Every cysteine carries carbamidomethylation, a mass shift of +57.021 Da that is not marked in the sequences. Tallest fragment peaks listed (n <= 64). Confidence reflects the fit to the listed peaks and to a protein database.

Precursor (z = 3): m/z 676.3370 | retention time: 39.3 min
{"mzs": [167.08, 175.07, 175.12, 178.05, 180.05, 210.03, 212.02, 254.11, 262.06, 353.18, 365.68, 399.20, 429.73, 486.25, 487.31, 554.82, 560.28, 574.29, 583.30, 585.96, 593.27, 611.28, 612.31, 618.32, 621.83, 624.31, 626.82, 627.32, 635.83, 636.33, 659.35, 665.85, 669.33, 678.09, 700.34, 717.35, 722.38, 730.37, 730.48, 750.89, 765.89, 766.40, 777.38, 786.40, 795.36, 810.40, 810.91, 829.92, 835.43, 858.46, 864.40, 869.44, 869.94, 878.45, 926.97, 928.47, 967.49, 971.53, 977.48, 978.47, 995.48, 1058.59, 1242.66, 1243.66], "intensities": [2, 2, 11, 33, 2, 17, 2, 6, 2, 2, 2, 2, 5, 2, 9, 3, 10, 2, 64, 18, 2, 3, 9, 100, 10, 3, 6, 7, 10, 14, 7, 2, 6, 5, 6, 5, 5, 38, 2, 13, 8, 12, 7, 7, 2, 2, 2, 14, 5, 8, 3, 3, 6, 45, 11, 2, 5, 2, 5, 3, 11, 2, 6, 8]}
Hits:
1) SSPPSAGNSPSSLKFPSSHR, probability 99%
Modifications: none
Chemical formula: C86H135N27O30
Monoisotopic mass: 2025.9868 Da
Backbone bonds with an ion: 15 of 19
From protein: Krueppel-like factor 3 (KLF3, P57682)
Position in protein: 70-89
Organism: Homo sapiens
Precursor neutral mass: 2025.989 Da
Residues the ladder does not order: N8-S9, P10-S11, S18-H19
Ion assignments:
175.07	b2+
175.12	y1+
254.11	b3-H2O+
353.18	int PPSA
365.68	y6++
399.20	y3+
429.73	y7++
486.25	y4+
583.30	y5+
585.96	y17+++
618.32	y18+++
621.83	y11++
722.38	y13++
730.37	y6+
750.89	y14++
786.40	y15++
829.92	y16++
858.46	y7+
864.40	b10-H2O+
869.44	y17-H2O++
869.94	y17-NH3++
878.45	y17++
926.97	y18++
971.53	y8+
1058.59	y9+
1242.66	y11+
1243.66	y11+ isotope

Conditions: Organism of origin: Homo sapiens. Sample conditions: treatment: SP1 motif DNA; method: label-free; reduction/alkylation: DTT and iodoacetamide. Digestion protease: trypsin. Fragmentation type: HCD.